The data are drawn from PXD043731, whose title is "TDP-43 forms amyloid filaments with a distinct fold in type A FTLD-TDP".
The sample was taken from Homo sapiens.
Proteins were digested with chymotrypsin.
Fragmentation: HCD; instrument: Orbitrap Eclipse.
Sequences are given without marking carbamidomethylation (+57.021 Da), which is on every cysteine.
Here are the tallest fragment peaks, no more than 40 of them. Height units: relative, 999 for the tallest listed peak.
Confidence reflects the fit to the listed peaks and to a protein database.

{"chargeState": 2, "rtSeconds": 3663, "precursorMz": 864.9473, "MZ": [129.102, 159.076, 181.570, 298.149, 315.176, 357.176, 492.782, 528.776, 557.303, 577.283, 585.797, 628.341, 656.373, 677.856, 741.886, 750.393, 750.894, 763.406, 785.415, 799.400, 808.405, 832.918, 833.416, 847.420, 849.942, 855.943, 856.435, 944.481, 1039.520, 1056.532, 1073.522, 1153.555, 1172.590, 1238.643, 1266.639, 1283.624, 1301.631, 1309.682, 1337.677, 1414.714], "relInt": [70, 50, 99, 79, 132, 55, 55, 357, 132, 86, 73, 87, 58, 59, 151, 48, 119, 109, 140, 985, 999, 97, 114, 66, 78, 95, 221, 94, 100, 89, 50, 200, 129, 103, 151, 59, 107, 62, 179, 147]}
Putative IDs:
- SARLEVERDNLAQDL: confident, 99%
Chemical formula: C71H121N23O27
Calculated monoisotopic mass: 1727.8802 Da
Mass error: -0.1 ppm
Bonds covered: 11 of 14
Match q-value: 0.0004
From protein: Glial fibrillary acidic protein (GFAP, P14136)
Species: Homo sapiens
Neutral mass: 1727.880 Da
What each peak is: b14^2+ (799.400) | b9^2+ (528.776) | precursor-NH3^2+ (856.435) | b10-NH3 (1153.555) | b12-NH3 (1337.677) | b11-NH3 (1266.639) | b13^2+ (741.886) | y12 (1414.714) | b7 (785.415) | b3 (315.176) | b5 (557.303) | y10 (1172.590) | y11 (1301.631) | b9-NH3 (1039.520) | precursor-H2O^2+ (855.943) | y8 (944.481) | b10-NH3^2+ (577.283) | b3-NH3 (298.149) | b10^2+ (585.797) | y11-H2O (1283.624) | b12^2+ (677.856) | b6 (656.373) | y3-H2O (357.176) | b2 (159.076) | y9 (1073.522)